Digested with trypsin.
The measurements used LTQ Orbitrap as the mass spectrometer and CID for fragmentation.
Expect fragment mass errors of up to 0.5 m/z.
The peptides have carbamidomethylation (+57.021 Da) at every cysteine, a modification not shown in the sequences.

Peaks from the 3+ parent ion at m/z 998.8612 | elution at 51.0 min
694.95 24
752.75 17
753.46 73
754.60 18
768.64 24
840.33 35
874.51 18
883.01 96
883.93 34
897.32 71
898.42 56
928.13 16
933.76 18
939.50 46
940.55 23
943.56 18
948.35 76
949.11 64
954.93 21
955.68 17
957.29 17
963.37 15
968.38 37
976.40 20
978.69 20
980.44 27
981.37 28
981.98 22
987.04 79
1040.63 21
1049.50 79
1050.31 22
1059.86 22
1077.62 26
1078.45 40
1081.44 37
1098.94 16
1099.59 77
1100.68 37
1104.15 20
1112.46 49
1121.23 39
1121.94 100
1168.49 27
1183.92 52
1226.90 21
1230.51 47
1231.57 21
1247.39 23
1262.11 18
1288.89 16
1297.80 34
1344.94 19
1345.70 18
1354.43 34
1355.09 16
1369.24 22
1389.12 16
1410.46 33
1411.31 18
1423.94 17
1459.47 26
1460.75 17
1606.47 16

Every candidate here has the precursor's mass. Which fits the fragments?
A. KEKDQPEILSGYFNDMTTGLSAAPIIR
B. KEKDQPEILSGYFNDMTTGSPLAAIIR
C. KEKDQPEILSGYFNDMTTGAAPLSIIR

Select B (KEKDQPEILSGYFNDMTTGSPLAAIIR).

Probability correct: 0.90
Annotation: {"694.95": "b12++", "753.46": "y7", "754.60": "y7 M+1", "768.64": "b13++", "840.33": "y8", "883.01": "b15++", "897.32": "y9", "939.50": "b16-H2O++", "948.35": "b16++", "957.29": "y18++", "968.38": "b8", "980.44": "y10-H2O", "981.37": "y10-NH3", "1049.50": "b18++", "1078.45": "b19++", "1081.44": "b9", "1099.59": "y11", "1100.68": "y11 M+1", "1121.94": "b20++", "1168.49": "b10", "1183.92": "y22++", "1226.90": "b22++", "1230.51": "y12", "1231.57": "y12 M+1", "1247.39": "y23++", "1262.11": "b23++", "1297.80": "b24++", "1354.43": "b25++", "1369.24": "y25++", "1410.46": "b26++", "1459.47": "y14"}